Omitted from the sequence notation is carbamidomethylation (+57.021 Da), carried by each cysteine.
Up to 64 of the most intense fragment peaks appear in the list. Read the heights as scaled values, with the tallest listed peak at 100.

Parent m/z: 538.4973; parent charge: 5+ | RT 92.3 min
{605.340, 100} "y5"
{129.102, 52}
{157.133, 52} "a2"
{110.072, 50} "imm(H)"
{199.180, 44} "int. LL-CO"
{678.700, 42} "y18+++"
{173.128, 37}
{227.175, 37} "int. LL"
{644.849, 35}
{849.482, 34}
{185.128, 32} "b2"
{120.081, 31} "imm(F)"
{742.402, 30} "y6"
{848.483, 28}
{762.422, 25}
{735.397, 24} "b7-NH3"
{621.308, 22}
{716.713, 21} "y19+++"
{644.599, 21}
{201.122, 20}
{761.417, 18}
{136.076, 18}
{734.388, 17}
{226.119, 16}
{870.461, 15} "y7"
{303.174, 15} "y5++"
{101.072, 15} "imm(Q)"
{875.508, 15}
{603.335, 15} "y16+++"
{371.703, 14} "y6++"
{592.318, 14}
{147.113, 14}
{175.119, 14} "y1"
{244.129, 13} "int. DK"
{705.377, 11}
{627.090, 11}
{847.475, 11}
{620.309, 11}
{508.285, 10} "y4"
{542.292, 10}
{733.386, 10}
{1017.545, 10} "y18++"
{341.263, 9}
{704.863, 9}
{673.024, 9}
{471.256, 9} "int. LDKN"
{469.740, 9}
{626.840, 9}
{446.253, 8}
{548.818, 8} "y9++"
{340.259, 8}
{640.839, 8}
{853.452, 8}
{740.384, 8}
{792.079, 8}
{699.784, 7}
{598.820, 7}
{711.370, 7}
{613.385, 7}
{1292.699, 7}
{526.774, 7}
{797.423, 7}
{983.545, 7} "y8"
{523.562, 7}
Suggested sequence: IALDKNPETRPSAAQLLQHPFVSR (prob. 0.90)
Mods: none
Molecular formula: C119H194N36O35
Monoisotopic mass: 2687.4507 Da
Precursor mass error: -0.2 ppm
Cleavages seen: 11 of 23
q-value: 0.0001
From protein: Serine/threonine-protein kinase 10 (Stk10, O55098)
Residues: 273-296
Species: Mus musculus

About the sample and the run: Taxon: Mus musculus. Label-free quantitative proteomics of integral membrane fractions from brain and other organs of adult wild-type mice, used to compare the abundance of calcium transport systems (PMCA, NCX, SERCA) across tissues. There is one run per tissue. Recorded for this sample: genotype: wild type; material: spleen; extract: integral membrane fraction (carbonate-extracted); time: adult. Enzyme: trypsin.